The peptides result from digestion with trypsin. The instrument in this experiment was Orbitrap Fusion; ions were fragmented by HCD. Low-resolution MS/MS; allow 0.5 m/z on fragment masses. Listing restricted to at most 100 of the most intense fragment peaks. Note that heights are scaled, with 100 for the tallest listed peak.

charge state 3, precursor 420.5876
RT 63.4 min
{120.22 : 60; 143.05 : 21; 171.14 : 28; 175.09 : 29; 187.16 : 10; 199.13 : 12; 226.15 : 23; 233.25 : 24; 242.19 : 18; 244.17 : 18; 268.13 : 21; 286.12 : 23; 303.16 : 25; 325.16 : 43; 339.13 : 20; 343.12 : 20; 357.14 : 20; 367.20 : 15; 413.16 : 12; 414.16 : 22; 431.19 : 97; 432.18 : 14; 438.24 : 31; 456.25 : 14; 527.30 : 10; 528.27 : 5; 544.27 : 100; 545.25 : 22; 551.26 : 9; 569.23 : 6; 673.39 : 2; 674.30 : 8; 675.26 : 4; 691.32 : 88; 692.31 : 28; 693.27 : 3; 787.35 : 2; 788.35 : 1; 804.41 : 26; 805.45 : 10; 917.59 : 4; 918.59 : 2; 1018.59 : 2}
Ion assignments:
y4: 544.27
y3: 431.19
y5: 691.32
imm. F: 120.22
b4-H2O: 325.16
b5-H2O: 438.24
y1: 175.09
y5 isotope: 692.31
b2: 171.14
y6: 804.41
y2: 303.16
y2-NH3: 286.12
y3-NH3: 414.16
a2: 143.05
b4: 343.12
b3: 242.19
y3 isotope: 432.18
b5: 456.25
y3-H2O: 413.16
y4-NH3: 527.30
y6 isotope: 805.45
y5-NH3: 674.30
b6: 569.23
y4-NH3 isotope: 528.27
y7: 917.59
y5-NH3 isotope: 675.26
y7 isotope: 918.59
y8: 1018.59
What it could be:
1. VAATILFLQQR, probability 99%
Elemental formula: C58H98N16O15 | Calculated monoisotopic mass: 1258.7398 Da | Matched intensity: 79% | Bonds covered: 9 of 10 | Residues the ladder does not order: V1-A2